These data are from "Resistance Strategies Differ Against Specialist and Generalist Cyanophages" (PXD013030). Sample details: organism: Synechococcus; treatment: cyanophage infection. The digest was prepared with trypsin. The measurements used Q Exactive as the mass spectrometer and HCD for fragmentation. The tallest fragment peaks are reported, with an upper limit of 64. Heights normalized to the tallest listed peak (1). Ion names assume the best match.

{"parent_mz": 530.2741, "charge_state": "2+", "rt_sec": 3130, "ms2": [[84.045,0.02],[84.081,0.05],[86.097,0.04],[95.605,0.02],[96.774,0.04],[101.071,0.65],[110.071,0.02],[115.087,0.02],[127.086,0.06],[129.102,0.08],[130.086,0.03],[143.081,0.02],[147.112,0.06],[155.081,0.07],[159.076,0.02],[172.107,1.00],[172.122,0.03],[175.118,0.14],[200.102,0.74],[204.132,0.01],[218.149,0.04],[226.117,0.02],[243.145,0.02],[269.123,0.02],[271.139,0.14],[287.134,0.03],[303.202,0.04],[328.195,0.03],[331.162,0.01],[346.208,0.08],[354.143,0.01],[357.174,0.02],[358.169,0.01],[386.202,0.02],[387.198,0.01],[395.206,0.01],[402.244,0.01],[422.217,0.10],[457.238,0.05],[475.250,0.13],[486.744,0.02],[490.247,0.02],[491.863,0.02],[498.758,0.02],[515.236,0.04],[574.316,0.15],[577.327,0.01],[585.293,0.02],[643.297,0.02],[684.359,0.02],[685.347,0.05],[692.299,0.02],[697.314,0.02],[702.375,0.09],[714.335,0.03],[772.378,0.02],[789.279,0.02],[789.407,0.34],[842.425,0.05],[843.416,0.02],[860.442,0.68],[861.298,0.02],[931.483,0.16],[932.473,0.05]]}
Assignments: [(84.045, "immonium E-H2O"), (84.081, "immonium K-NH3"), (101.071, "a_1"), (115.087, "internal-AA-CO"), (129.102, "y_1-H2O"), (130.086, "y_1-NH3"), (143.081, "internal-AA"), (147.112, "y_1"), (159.076, "internal-AS"), (172.107, "a_2"), (200.102, "b_2"), (218.149, "y_2"), (243.145, "a_3"), (269.123, "internal-ASQ-H2O"), (271.139, "b_3"), (287.134, "internal-ASQ"), (328.195, "y_3-H2O"), (346.208, "y_3"), (357.174, "internal-QVE"), (358.169, "b_4"), (386.202, "y_7-H2O++"), (395.206, "y_7++"), (422.217, "y_8-NH3++"), (457.238, "y_4-H2O"), (475.250, "y_4"), (574.316, "y_5"), (585.293, "b_6"), (684.359, "y_6-H2O"), (685.347, "y_6-NH3"), (697.314, "b_7-NH3"), (702.375, "y_6"), (714.335, "b_7"), (772.378, "y_7-NH3"), (789.407, "y_7"), (842.425, "y_8-H2O"), (843.416, "y_8-NH3"), (860.442, "y_8"), (931.483, "y_9")]
Candidate: (cam)-AAASQVEQAK
Match probability: 80%
Precursor neutral mass: 1058.534 Da